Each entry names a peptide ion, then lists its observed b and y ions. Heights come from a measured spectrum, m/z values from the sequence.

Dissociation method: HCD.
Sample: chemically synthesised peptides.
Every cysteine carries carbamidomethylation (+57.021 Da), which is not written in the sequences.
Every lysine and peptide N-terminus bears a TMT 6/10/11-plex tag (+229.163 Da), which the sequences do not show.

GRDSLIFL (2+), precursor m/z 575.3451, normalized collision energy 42
132.102: 17 [y1]
279.170: 65 [y2]
323.180: 100 [b4++]
379.722: 95 [b5++]
436.264: 67 [b6++]
443.293: 11 [b2]
509.798: 27 [b7++]
558.320: 11 [b3]
645.352: 26 [b4]
758.436: 77 [b5]
871.520: 30 [b6]

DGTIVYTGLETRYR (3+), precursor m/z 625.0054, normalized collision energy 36
175.119: 33 [y1]
247.645: 2 [y3++]
298.169: 34 [y4++]
338.182: 10 [y2]
345.197: 11 [b1]
362.690: 2 [y5++]
402.219: 5 [b2]
419.233: 3 [y6++]
447.743: 7 [y7++]
494.283: 2 [y3]
498.267: 9 [y8++]
503.266: 52 [b3]
579.799: 10 [y9++]
595.331: 8 [y4]
616.350: 100 [b4]
629.333: 5 [y10++]
685.875: 4 [y11++]
715.419: 74 [b5]
724.374: 7 [y5]
736.399: 2 [y12++]
764.910: 26 [y13++]
768.417: 10 [b12++]
837.458: 8 [y6]
849.949: 10 [b13++]
878.482: 30 [b6]
894.479: 11 [y7]
979.530: 20 [b7]
995.527: 12 [y8]
1036.551: 9 [b8]
1149.635: 3 [b9]
1158.590: 8 [y9]
1257.659: 3 [y10]
1278.678: 4 [b10]

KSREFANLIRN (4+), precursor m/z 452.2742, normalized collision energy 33
133.061: 15 [y1]
277.525: 15 [b3+++]
289.162: 23 [y2]
294.218: 15 [b1++]
320.539: 31 [b4+++]
369.562: 8 [b5+++]
393.241: 8 [b6+++]
402.246: 54 [y3]
431.256: 100 [b7+++]
468.950: 62 [b8+++]
506.645: 15 [b9+++]
515.330: 38 [y4]
589.358: 8 [b6++]
610.331: 8 [y10++]
629.373: 38 [y5]
646.380: 54 [b7++]
700.410: 8 [y6]
702.922: 46 [b8++]